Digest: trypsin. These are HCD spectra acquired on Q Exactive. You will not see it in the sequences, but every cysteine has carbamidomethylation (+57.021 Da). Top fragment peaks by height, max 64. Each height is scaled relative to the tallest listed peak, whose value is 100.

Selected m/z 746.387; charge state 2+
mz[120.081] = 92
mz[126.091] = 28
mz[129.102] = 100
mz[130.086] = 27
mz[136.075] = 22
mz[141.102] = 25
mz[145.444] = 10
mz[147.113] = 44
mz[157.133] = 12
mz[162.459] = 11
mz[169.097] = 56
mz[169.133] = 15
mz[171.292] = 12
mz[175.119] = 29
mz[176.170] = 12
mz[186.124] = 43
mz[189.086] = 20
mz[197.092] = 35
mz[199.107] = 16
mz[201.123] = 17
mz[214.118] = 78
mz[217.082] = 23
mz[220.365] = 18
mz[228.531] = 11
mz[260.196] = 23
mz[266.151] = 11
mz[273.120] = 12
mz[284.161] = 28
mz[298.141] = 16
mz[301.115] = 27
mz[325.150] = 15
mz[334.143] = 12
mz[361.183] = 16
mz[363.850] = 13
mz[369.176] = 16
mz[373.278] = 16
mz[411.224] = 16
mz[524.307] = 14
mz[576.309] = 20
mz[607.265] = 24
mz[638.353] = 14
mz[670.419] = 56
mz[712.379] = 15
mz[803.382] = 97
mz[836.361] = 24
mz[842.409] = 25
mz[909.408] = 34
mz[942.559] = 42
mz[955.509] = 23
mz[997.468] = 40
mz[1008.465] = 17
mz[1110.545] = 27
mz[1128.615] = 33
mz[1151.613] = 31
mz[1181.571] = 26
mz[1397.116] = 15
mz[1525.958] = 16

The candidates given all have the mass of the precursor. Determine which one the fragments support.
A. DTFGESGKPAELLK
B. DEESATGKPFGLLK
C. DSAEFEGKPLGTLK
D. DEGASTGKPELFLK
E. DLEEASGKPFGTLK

(A)
How many b and y ions does each candidate match? 8 for A, 3 for B, 3 for C, 2 for D and 2 for E.

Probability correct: 99%
Annotation: 120.081 -> F immonium, 129.102 -> y1-H2O, 130.086 -> y1-NH3, 147.113 -> y1, 189.086 -> a2, 217.082 -> b2, 260.196 -> y2, 298.141 -> int(PAE), 373.278 -> y3, 411.224 -> int(PAEL), 524.307 -> int(PAELL), 638.353 -> y12 2+, 670.419 -> y6, 942.559 -> y9, 1128.615 -> y11